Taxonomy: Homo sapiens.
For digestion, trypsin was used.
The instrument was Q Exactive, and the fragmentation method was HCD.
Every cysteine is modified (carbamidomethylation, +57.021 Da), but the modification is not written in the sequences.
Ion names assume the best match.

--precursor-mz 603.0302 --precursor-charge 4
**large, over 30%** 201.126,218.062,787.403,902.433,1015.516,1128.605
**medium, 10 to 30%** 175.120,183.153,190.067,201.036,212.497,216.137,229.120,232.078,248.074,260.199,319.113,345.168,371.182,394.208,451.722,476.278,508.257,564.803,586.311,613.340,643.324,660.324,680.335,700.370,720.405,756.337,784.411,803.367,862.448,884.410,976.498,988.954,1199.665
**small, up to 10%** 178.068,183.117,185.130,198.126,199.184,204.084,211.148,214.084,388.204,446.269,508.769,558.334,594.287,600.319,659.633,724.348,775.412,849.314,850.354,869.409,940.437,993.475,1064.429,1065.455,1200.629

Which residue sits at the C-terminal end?
K, that is, lysine.

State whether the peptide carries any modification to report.
None to report.

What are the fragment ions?
183.153: int. PL-CO
185.130: int. AL
190.067: a2
198.126: int. SK-H2O
201.126: int. LD-CO
204.084: int. CA-CO
211.148: int. PL
216.137: int. SK
218.062: b2
229.120: int. LD
232.078: int. CA
248.074: int. CS
260.199: y2
319.113: int. SCA
371.182: int. PLC
394.208: y7^2+
451.722: y8^2+
476.278: y4
508.257: y9^2+
564.803: y10^2+
600.319: y11^2+
613.340: y5
643.324: b6
659.633: y17^3+
680.335: y12^2+
700.370: y6
787.403: y7
803.367: b7
884.410: y8-H2O
902.433: y8
940.437: y16^2+
988.954: y17^2+
1015.516: y9
1128.605: y10

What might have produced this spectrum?
GCSKPLCCSCALLDSSHSELK (confidence 99%)

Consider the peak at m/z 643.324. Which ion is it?
That's b6 at m/z 643.324, in other words the first 6 residues (GCSKPL), charge 1+.

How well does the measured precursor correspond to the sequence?
From the calculated m/z, 603.0221, an error of +13.4 ppm follows.

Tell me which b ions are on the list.
b2, b6 and b7.

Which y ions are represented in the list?
y2, y4, y5, y6, y7, y8, y9, y10, y11, y12, y16 and y17.